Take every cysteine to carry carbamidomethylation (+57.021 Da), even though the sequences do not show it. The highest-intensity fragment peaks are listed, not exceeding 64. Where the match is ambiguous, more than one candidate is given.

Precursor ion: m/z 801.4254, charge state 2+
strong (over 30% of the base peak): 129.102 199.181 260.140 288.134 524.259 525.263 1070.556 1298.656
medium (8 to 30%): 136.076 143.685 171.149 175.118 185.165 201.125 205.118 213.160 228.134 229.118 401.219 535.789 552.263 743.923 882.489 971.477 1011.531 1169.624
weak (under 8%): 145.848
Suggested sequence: TWLEKPESVVEVVS
Conf.: confident
Mods: none | Chemical formula: C73H116N16O24 | Monoisotopic mass: 1600.8348 Da | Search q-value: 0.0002 | Protein's organism: Trichoplusia ni | Observed mass: 1600.836 Da | Order not fixed by the main ion series: T1-W2, E4-S8, V13-S14
Matched peaks: y(2) +VS = 205.118; b(2) +TW = 288.134; b(3) +L = 401.219; b(8) = 971.477; b(9) +V = 1070.556; b(9)(2+) = 535.789; b(10) +V = 1169.624; b(11) +E = 1298.656; a(2) = 260.140; internal VE-CO = 201.125; internal VE = 229.118

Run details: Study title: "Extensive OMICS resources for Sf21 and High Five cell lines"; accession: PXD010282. Species in the dataset: Spodoptera frugiperda and Trichoplusia ni. Recorded for this sample: strain: High Five; material: cells; extract: tryptic peptides, high pH reversed-phase prefractionated; method: MaxQuant Andromeda peak list, HCD FTMS. Peptides were produced with trypsin as the protease. Multiply charged fragments may be listed at their singly charged m/z, since the data were charge-deconvoluted.